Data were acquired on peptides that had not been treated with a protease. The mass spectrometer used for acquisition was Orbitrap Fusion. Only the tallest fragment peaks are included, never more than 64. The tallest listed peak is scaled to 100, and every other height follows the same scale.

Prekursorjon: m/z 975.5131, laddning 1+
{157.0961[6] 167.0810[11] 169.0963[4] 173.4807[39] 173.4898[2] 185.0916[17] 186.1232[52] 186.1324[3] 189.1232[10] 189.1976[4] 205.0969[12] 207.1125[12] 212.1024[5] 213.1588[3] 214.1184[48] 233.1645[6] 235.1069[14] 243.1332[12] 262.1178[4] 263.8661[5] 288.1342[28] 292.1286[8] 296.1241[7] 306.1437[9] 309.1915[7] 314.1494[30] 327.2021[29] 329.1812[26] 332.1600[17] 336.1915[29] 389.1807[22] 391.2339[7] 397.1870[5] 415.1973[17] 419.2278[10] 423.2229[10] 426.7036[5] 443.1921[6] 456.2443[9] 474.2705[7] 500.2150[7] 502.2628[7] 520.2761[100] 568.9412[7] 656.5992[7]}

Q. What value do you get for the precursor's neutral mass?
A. In daltons, 974.506, from (m/z − 1.00728) × 1.

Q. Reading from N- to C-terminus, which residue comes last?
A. Residue: leucine or isoleucine (L/I).

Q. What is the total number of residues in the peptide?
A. Length: 9 residues.

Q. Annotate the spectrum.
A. 157.0961 int PS-CO; 167.0810 int PS-H2O; 185.0916 int PS; 186.1232 a2; 189.1232 y2; 205.0969 int FG; 207.1125 int SF-CO; 213.1588 int VI; 214.1184 b2; 235.1069 int SF; 243.1332 int IE; 292.1286 int SFG; 314.1494 int PSF-H2O; 327.2021 b3; 332.1600 int PSF; 336.1915 y3; 389.1807 int PSFG; 423.2229 y4; 456.2443 b4; 502.2628 y5-H2O; 520.2761 y5

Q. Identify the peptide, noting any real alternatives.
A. NVIEPSFGL (prob. 0.99)

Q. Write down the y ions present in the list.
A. y2, y3, y4 and y5.

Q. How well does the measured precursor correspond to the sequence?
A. m/z (calc) = 975.5146; error = -1.5 ppm.

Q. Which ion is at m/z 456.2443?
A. The ion b4 accounts for m/z 456.2443: the first 4 residues (NVIE), charge 1+.

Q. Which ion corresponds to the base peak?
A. The peak at m/z 520.2761 comes from y5, that is, the last 5 residues (PSFGL), charge 1+.